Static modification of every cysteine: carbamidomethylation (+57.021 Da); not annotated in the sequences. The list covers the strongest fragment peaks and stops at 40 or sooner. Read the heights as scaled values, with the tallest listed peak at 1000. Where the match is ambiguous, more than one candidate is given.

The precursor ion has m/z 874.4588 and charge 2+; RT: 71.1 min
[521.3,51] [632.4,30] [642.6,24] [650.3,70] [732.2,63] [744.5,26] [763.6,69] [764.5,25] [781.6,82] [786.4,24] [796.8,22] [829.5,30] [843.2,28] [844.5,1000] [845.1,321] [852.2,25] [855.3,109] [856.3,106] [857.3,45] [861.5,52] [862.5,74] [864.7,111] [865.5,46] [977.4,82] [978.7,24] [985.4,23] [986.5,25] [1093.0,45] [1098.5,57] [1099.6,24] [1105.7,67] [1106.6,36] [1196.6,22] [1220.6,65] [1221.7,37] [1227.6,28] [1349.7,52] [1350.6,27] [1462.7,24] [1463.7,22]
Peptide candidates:
1. SVVIEDKDVIETCLK (99%)
Mods: only the fixed ones | Molecular formula: C75H130N18O27S | Theoretical neutral mass: 1746.9074 Da | Mass error: -2.5 ppm | Protein's organism: Saccharomyces cerevisiae | Precursor neutral mass: 1746.903 Da | Order not shown by the fragments: S1-V2, T12-K15
Peak assignments:
[521.3,51] [y4] [632.4,30] [y5-H2O] [642.6,24] [?] [650.3,70] [y5] [732.2,63] [?] [744.5,26] [?] [763.6,69] [?] [764.5,25] [?] [781.6,82] [y13²⁺] [786.4,24] [?] [796.8,22] [?] [829.5,30] [?] [843.2,28] [?] [844.5,1000] [y7-H2O] [845.1,321] [?] [852.2,25] [?] [855.3,109] [?] [856.3,106] [?] [857.3,45] [?] [861.5,52] [?] [862.5,74] [y7] [864.7,111] [?] [865.5,46] [?] [977.4,82] [y8] [978.7,24] [?] [985.4,23] [b9] [986.5,25] [?] [1093.0,45] [?] [1098.5,57] [?] [1099.6,24] [?] [1105.7,67] [y9] [1106.6,36] [y9 iso1] [1196.6,22] [?] [1220.6,65] [y10] [1221.7,37] [y10 iso1] [1227.6,28] [b11] [1349.7,52] [y11] [1350.6,27] [y11 iso1] [1462.7,24] [y12] [1463.7,22] [y12 iso1]

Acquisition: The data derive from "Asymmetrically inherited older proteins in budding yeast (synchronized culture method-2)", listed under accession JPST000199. The sample was obtained from Saccharomyces cerevisiae. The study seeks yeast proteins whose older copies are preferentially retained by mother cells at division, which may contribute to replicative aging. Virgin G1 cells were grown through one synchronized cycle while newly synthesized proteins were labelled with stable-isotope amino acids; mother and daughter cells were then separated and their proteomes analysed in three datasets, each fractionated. Experimental condition: run type: fraction series; material: mother cells; time: one synchronized cell cycle from virgin G1 cells; fraction: 4. Digest: trypsin. Source instrument: LTQ Orbitrap. Fragments were measured at unit resolution, so match them within 0.5 m/z.